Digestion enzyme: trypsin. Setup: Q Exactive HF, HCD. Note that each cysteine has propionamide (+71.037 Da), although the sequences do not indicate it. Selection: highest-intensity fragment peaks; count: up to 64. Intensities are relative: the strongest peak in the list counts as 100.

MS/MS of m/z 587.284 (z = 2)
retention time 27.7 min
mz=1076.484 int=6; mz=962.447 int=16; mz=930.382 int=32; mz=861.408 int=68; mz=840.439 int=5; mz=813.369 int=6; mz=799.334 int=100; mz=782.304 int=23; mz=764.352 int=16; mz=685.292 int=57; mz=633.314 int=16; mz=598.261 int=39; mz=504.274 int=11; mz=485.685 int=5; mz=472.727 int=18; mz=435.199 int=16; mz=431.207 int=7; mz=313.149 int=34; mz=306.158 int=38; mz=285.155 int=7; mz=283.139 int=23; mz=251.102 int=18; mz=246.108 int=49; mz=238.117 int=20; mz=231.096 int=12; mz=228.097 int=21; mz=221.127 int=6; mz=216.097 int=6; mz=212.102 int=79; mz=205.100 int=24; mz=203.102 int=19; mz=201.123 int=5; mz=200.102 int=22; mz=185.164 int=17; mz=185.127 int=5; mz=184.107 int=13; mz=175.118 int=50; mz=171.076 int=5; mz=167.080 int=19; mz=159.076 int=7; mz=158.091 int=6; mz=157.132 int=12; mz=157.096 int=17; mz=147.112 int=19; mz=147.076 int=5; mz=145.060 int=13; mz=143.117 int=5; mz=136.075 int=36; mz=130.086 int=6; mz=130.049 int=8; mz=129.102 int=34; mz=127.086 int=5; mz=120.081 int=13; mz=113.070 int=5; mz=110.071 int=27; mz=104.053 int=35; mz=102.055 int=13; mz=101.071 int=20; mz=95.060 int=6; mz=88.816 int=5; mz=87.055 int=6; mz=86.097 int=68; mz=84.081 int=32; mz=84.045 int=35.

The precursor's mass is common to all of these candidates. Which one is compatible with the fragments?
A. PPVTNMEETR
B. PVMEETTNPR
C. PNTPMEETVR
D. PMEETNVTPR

Choose C, PNTPMEETVR.

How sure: 99%
Matched peaks:
  175.118 y_1+
  504.274 y_4+
  633.314 y_5+
  764.352 y_6+
  861.408 y_7+
  431.207 y_7++
  962.447 y_8+
  1076.484 y_9+
  212.102 b_2+
  313.149 b_3+
  799.334 b_7+
  158.091 y_1-NH3+
  472.727 y_8-H2O++
  782.304 b_7-NH3+
  184.107 a_2+
  285.155 a_3+
  84.045 immonium E-H2O
  87.055 immonium N
  102.055 immonium E
  104.053 immonium M